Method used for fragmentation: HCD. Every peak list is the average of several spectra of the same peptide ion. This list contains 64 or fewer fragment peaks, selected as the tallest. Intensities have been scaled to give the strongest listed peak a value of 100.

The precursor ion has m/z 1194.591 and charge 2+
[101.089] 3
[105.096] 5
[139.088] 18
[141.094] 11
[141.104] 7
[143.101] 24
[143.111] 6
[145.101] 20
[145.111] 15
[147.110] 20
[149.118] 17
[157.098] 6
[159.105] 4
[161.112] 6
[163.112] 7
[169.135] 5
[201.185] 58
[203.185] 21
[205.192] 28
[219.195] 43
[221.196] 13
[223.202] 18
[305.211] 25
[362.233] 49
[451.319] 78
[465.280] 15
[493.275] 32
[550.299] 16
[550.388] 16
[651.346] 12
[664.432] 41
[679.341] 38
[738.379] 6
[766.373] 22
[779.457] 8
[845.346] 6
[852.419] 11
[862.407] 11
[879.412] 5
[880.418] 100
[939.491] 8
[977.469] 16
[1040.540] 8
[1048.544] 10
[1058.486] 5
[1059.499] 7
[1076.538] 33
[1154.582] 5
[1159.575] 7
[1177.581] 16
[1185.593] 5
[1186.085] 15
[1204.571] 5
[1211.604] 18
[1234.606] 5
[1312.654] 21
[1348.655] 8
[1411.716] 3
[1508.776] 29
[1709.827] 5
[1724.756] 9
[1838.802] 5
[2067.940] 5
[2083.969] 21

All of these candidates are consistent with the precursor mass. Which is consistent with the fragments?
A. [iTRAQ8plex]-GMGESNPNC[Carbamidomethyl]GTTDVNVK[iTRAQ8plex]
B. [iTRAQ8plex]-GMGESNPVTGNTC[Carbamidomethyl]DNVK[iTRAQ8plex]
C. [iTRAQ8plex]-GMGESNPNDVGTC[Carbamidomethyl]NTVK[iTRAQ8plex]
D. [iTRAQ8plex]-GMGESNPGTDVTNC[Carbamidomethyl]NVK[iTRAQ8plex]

Final answer: B, [iTRAQ8plex]-GMGESNPVTGNTC[Carbamidomethyl]DNVK[iTRAQ8plex].

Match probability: 0.99
Peak labels:
451.319: y1
550.388: y2
664.432: y3
779.457: y4
939.491: y5
1040.540: y6
1154.582: y7
1211.604: y8
1312.654: y9
1411.716: y10
1508.776: y11
362.233: b1
493.275: b2
550.299: b3
679.341: b4
766.373: b5
880.418: b6
977.469: b7
1076.538: b8
1177.581: b9
1234.606: b10
1348.655: b11
1724.756: b14
1838.802: b15
862.407: b6-H2O
1159.575: b9-H2O
465.280: a2
651.346: a4
738.379: a5
852.419: a6
1048.544: a8
1185.593: p-H2O^2+
1186.085: p-NH3^2+
305.211: intact tag